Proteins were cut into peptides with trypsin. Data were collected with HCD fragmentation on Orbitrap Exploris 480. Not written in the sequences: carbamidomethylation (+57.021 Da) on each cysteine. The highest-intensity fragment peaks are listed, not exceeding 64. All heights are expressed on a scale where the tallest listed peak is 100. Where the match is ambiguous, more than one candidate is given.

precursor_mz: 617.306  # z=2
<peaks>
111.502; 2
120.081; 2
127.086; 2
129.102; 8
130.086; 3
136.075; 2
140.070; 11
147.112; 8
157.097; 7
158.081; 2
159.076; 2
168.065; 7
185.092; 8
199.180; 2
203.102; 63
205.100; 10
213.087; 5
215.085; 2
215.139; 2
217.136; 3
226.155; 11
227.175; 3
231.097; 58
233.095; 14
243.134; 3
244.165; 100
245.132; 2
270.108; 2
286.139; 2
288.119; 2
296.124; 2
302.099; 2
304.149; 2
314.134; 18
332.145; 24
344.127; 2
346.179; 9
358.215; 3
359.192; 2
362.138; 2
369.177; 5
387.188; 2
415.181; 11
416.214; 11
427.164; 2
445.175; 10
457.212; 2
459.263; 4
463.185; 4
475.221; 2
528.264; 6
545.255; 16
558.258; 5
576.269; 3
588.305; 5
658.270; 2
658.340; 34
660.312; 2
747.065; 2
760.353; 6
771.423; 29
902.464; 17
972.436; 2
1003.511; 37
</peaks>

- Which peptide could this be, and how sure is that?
  TETMILEGDPK, 99%

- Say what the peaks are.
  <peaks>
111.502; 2 [?]
120.081; 2 [?]
127.086; 2 [?]
129.102; 8 [y1-H2O]
130.086; 3 [y1-NH3]
136.075; 2 [?]
140.070; 11 [?]
147.112; 8 [y1]
157.097; 7 [?]
158.081; 2 [?]
159.076; 2 [?]
168.065; 7 [?]
185.092; 8 [?]
199.180; 2 [internal IL-CO]
203.102; 63 [a2]
205.100; 10 [internal TM-CO]
213.087; 5 [b2-H2O]
215.085; 2 [internal TM-H2O]
215.139; 2 [internal LE-CO]
217.136; 3 [internal MI-CO]
226.155; 11 [y2-H2O]
227.175; 3 [internal IL]
231.097; 58 [b2]
233.095; 14 [internal TM]
243.134; 3 [internal LE]
244.165; 100 [y2]
245.132; 2 [internal MI]
270.108; 2 [internal GDP]
286.139; 2 [?]
288.119; 2 [?]
296.124; 2 [?]
302.099; 2 [internal EGD]
304.149; 2 [a3]
314.134; 18 [b3-H2O]
332.145; 24 [b3]
344.127; 2 [internal ETM-H2O]
346.179; 9 [internal TMI]
358.215; 3 [internal MIL]
359.192; 2 [y3]
362.138; 2 [internal ETM]
369.177; 5 [?]
387.188; 2 [?]
415.181; 11 [internal LEGD]
416.214; 11 [y4]
427.164; 2 [?]
445.175; 10 [b4-H2O]
457.212; 2 [?]
459.263; 4 [internal TMIL]
463.185; 4 [b4]
475.221; 2 [internal ETMI]
528.264; 6 [?]
545.255; 16 [y5]
558.258; 5 [b5-H2O]
576.269; 3 [b5]
588.305; 5 [?]
658.270; 2 [?]
658.340; 34 [y6]
660.312; 2 [?]
747.065; 2 [?]
760.353; 6 [?]
771.423; 29 [y7]
902.464; 17 [y8]
972.436; 2 [b9-H2O]
1003.511; 37 [y9]
</peaks>

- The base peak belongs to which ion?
  That's y2 at m/z 244.165, in other words the last 2 residues (PK), charge 1+.